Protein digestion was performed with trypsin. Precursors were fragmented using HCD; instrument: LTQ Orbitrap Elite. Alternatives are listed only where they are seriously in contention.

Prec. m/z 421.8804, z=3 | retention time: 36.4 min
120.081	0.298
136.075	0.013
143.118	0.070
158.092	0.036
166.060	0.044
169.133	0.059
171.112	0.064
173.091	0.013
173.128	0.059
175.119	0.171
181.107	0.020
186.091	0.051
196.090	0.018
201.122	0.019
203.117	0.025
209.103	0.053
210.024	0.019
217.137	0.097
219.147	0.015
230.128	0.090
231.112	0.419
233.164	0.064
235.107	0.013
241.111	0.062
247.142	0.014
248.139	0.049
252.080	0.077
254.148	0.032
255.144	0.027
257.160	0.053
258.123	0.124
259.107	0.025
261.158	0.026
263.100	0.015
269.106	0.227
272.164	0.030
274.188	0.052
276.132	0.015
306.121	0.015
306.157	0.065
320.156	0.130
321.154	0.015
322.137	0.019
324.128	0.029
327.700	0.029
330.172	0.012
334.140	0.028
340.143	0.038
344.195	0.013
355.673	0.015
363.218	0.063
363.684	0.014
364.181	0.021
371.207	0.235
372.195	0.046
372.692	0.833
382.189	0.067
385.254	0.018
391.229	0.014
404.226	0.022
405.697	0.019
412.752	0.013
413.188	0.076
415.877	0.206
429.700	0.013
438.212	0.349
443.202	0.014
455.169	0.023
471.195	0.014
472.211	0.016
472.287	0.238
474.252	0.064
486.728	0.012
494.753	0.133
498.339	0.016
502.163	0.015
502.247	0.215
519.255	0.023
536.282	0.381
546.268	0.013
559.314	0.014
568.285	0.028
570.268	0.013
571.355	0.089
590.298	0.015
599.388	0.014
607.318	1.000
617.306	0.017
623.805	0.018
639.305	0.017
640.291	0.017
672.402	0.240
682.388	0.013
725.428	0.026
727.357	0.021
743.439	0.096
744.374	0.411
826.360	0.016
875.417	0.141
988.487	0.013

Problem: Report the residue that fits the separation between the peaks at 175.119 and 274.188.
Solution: The spacing of 99.069 matches valine (V), whose residue mass is 99.068.

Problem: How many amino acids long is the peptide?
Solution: 10 residues.

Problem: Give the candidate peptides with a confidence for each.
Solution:
  QFIMHADFVR	0.99

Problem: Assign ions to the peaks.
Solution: y5 (607.318); y6^2 (372.692); y6 (744.374); y4 (536.282); y7^2 (438.212); immonium F (120.081); b3-H2O (371.207); int MH (269.106); b4-H2O (502.247); precursor-H2O^3 (415.877); y1 (175.119); y7 (875.417); y8^2 (494.753); b5-H2O^2 (320.156); b2-H2O (258.123); b7-H2O^2 (413.188); int IMH (382.189); int FI-CO (233.164); int MH-CO (241.111); y2-NH3 (257.160); int HA (209.103); y2 (274.188); a2 (248.139); int MHA (340.143); y1-NH3 (158.092); int HAD (324.128); int ADF (334.140); y9^2 (568.285); int FI (261.158); b2-NH3 (259.107); int MHAD (455.169); y4-NH3 (519.255); y3-NH3 (404.226); y6-NH3 (727.357); y6-NH3^2 (364.181); int HA-CO (181.107); b5-NH3 (640.291); b5-H2O (639.305); b7-NH3 (826.360); int FV-CO (219.147); b6-H2O^2 (355.673); b2 (276.132); int DF (263.100); y5-NH3 (590.298); y6-H2O^2 (363.684); int HADF (471.195); int FV (247.142); int DF-CO (235.107); y7-NH3^2 (429.700); y8^3 (330.172)
Probable co-eluting peptide: VATVSLPR (2+), giving b2 (171.112); y3 (385.254); y4 (472.287); y5 (571.355); y6 (672.402); y7 (743.439)